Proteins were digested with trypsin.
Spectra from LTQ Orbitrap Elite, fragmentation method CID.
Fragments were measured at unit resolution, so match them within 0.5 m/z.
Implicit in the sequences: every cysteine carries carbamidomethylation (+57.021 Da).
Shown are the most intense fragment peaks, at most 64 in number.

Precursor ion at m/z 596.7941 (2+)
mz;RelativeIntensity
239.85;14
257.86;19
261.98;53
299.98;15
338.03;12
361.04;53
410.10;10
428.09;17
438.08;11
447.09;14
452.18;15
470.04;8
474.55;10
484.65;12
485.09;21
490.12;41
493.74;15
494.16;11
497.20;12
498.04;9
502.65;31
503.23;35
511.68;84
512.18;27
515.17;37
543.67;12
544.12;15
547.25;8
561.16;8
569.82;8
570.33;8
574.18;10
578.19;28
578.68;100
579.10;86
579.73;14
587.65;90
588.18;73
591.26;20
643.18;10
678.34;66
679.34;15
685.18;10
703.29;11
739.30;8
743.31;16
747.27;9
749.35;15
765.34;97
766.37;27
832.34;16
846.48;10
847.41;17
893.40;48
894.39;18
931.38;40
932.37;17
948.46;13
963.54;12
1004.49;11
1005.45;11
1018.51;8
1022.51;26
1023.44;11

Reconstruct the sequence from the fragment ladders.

In neutral form, the 2+ precursor at m/z 596.7941 has a mass of 1191.574 Da.

y series, read from the C-terminus, starting from water plus a proton (19.018):
y2 261.98: +242.96 = possibly D + K/Q, or E + N, or G + W, or R + S (order not shown)
y3 361.04: +99.06 = V
y4 490.12: +129.08 = E
y5 591.26: +101.14 = T
y6 678.34: +87.08 = S
y7 765.34: +87.00 = S
y8 893.40: +128.06 = K/Q
y9 1022.51: +129.11 = E
From the final y ion to the full peptide (MH+): 170.07 = possibly A + V, or G + L/I (order not shown)

Here is the b series, read from the N-terminus and starting from a proton (1.007):
b? 299.98: +298.97 = possibly L/I + W (order not shown)
b? 428.09: +128.11 = K/Q
b? 515.17: +87.08 = S
b? 703.29: +188.12 = possibly G + M, or S + T (order not shown)
b? 832.34: +129.05 = E
b? 931.38: +99.04 = V
b? 1018.51: +87.13 = S
Subtracting water and the last b ion from MH+: 156.06 = R

That gives [gap 170.07]E(K/Q)SSTEVSR; these steps do not settle the rest.

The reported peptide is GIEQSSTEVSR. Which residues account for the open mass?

GI accounts for the 170.07 gap (calc. 170.106).
Whole peptide: calculated 1191.573 Da, measured 1191.574.

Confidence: 0.99
Annotated peaks: y7 (765.34) | parent-H2O^2 (587.65) | y9^2 (511.68) | y6 (678.34) | y3 (361.04) | y2 (261.98) | y8 (893.40) | y4 (490.12) | b9 (931.38) | b5 (515.17) | y7 13C (766.37) | y9 (1022.51) | y5 (591.26) | y8 13C (894.39) | b4 (428.09) | b9 13C (932.37) | b8 (832.34) | b3 (299.98) | y6 13C (679.34) | b5-H2O (497.20) | y9 13C (1023.44) | b7 (703.29) | b7-H2O (685.18) | y5-NH3 or a6 (574.18) | b4-H2O (410.10) | y7-H2O (747.27) | b10 (1018.51)